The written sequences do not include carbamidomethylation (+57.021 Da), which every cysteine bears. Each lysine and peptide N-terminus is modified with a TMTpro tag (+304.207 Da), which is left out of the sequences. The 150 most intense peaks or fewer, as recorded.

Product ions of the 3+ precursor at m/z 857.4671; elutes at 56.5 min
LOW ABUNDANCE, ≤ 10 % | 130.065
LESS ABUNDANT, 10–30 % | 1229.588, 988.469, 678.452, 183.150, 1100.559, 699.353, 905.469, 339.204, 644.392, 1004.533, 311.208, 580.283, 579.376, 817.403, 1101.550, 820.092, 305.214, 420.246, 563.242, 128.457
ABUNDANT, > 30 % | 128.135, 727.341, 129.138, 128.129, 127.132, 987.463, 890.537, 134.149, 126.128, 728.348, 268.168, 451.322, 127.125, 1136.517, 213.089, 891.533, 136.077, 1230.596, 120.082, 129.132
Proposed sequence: DCFPYLEPLGAIPDVQK
Reliability: firm
Chemical formula: C106[13C]14H186N22[15N]4O33S
Calculated monoisotopic mass: 2569.3747 Da
Precursor mass error: +1.8 ppm
Explained intensity: 84%
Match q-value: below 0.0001
Protein match: Inactive phospholipase C-like protein 1 (Plcl1, Q3USB7)
Location: 950-966
Protein's organism: Mus musculus
Neutral mass: 2569.379 Da
Assigned peaks: 128.14 -> reporter ion, 727.34 -> b3, 129.14 -> reporter ion, 128.13 -> reporter ion, 127.13 -> reporter ion, 987.46 -> b5, 890.54 -> y5, 134.15 -> reporter ion, 126.13 -> reporter ion, 728.35 -> b3 13C, 268.17 -> PLG internal, 451.32 -> y1, 127.13 -> reporter ion, 213.09 -> PD internal, 891.53 -> y5 13C, 136.08 -> Imm-Y, 1230.60 -> b7 13C, 120.08 -> Imm-F, 129.13 -> reporter ion, 1229.59 -> b7, 988.47 -> b5 13C, 678.45 -> y3, 1100.56 -> b6, 699.35 -> a3, 339.20 -> PLGA internal, 580.28 -> b2, 579.38 -> y2, 420.25 -> b1

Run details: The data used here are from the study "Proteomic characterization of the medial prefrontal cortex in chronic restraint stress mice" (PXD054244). organism=Mus musculus. Medial prefrontal cortex lysed in SDS buffer with protease inhibitors, reduced with DTT, alkylated with iodoacetamide, acetone precipitated, digested, TMT labelled; LC-MS/MS on Orbitrap Fusion Lumos. The sample: material: medial prefrontal cortex. The proteins underwent trypsin digestion. Acquisition was done on Orbitrap Fusion Lumos.